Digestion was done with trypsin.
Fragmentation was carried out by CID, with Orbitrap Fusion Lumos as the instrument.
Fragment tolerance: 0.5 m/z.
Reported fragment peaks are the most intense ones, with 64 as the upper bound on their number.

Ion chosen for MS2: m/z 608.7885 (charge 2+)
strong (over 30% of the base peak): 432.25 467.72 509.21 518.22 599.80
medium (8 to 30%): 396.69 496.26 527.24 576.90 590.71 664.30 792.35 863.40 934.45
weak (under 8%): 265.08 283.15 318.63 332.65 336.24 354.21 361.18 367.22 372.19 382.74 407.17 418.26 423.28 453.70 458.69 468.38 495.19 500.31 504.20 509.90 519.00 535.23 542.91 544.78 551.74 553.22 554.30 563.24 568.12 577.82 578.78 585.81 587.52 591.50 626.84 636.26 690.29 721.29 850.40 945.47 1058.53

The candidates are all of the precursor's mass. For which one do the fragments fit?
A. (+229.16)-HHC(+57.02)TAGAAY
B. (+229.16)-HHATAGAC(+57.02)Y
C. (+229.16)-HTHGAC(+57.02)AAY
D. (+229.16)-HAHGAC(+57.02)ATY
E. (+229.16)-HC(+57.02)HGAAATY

E fits best. Match counts for b and y ions: 8 for A, 4 for B, 4 for C, 9 for D and 18 for E.

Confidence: 0.99
Ion assignments:
- b2-H2O+, 509.21
- b7++, 467.72
- b6++, 432.25
- p-H2O++, 599.80
- b8++, 518.22
- b5++, 396.69
- b3+, 664.30
- b5+, 792.35
- y5+, 496.26
- b7+, 934.45
- b6+, 863.40
- b2+, 527.24
- b4++, 361.18
- y2+, 283.15
- y4-H2O+, 407.17
- b4+, 721.29
- b1+, 367.22
- y7+, 690.29
- y6-H2O+, 535.23
- y3+, 354.21
- y8+, 850.40
- y6+, 553.22